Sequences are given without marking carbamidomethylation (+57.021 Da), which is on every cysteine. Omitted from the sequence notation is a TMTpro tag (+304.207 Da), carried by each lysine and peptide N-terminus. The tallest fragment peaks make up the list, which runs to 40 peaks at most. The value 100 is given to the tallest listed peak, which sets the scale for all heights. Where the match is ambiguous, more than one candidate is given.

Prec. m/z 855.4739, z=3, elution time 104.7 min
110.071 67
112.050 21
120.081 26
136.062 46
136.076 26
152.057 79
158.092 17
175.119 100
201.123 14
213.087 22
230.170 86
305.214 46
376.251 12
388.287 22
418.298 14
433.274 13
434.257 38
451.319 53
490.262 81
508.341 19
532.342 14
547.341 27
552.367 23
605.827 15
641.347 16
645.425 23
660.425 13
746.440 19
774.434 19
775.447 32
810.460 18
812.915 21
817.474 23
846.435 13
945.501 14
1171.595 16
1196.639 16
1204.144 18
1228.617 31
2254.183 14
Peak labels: 175.119 (y1), 490.262 (y4), 846.435 (y7), 945.501 (y8), 1171.595 (y10), 1228.617 (y11), 434.257 (b1), 547.341 (b2), 660.425 (b3), 775.447 (b4), 810.460 (b9^2), 158.092 (y1-17), 305.214 (whole tag)
Peptide candidates:
1) ELLDEKGPEVLQDSLDR (99%)
Theoretical neutral mass: 2563.3990 Da | Error: +0.3 ppm | Intensity explained: 38% | Cleavages seen: 10 of 16 | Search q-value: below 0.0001 | Order not fixed by the main ion series: E5-K6, P8-E9, L11-D13, S14-D16

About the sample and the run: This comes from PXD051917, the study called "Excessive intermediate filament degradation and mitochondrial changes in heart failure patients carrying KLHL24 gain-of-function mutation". Taxonomy: Homo sapiens. Digested with trypsin. Spectra from Orbitrap Exploris 480, fragmentation method HCD.